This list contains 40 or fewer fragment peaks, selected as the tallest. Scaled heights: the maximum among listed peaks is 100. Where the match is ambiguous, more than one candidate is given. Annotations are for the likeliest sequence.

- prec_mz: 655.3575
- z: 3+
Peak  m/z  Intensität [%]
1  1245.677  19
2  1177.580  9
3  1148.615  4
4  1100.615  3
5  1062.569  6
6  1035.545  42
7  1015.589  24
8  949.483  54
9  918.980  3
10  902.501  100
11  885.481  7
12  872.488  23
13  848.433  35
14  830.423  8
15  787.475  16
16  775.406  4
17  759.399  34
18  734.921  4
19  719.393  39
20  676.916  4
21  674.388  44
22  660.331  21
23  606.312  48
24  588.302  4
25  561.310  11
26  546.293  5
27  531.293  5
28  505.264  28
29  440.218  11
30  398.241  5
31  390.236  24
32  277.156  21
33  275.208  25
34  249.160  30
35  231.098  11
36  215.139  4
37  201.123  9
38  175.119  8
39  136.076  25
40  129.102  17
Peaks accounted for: {"y2": 275.208, "y3": 390.236, "y4": 505.264, "y5": 606.312, "y6": 719.393, "y7": 848.433, "y8": 949.483, "y9": 1062.569, "b4": 398.241, "b5": 561.310, "b6": 674.388, "b7": 787.475, "b8": 902.501, "b9": 1015.589, "b11": 1245.677, "y1-18": 129.102, "y5-18": 588.302, "y7-18": 830.423, "y13-17^2": 775.406, "b8-17": 885.481, "internal-IT": 215.139, "internal-TE": 231.098, "internal-YL-28": 249.160, "internal-YL": 277.156, "internal-PATYL": 546.293, "Y immonium": 136.076}
Top candidate: KPATYLLDITELTN[Deamidated]DKK
Assignment confidence: good
Calculated monoisotopic mass: 1963.0514 Da
Precursor error: -0.4 ppm
Explained intensity: 77%
Bonds covered: 12 of 16
Species: Trichoplusia ni
Measured neutral mass: 1963.051 Da
Residues the ladder does not order: K1-T4

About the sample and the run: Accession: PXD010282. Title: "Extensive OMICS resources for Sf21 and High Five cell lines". The study's record names Spodoptera frugiperda and Trichoplusia ni. Recorded for this sample: strain: High Five; material: cells; extract: tryptic peptides, high pH reversed-phase prefractionated; method: MaxQuant Andromeda peak list, HCD FTMS. Proteolysis: trypsin. These are deconvoluted peaks, so an ion of higher charge, the precursor included, can appear at its 1+ m/z.